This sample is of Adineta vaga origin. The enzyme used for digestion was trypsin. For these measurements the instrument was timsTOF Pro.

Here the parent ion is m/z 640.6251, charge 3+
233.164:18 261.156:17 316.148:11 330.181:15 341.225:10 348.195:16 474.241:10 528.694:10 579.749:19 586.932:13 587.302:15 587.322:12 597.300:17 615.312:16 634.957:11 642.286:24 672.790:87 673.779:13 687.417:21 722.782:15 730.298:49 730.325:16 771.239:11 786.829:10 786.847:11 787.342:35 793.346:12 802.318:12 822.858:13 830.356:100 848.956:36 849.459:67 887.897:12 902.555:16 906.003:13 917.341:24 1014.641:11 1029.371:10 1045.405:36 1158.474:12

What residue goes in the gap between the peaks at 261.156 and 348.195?
The observed gap, 87.039, agrees with the residue mass of serine (S), 87.032.

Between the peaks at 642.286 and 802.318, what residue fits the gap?
Peak-to-peak difference 160.032; matches cysteine (C) with carbamidomethylation, residue mass 160.031.

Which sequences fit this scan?
  FLSLDWLQDC[Carbamidomethyl]HDENK	99%

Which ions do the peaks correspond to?
642.29 y5; 802.32 y6; 917.34 y7; 1045.41 y8; 1158.47 y9; 579.75 y9++; 672.79 y10++; 730.30 y11++; 786.85 y12++; 261.16 b2; 348.20 b3; 830.36 b13++; 330.18 b3-H2O; 233.16 a2; 634.96 p-NH3+++

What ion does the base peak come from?
m/z: 830.356 | Ion: b13++ | Description: the first 13 residues (FLSLDWLQDCHDE), charge 2+

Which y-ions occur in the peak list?
y5, y6, y7, y8, y9, y10, y11 and y12.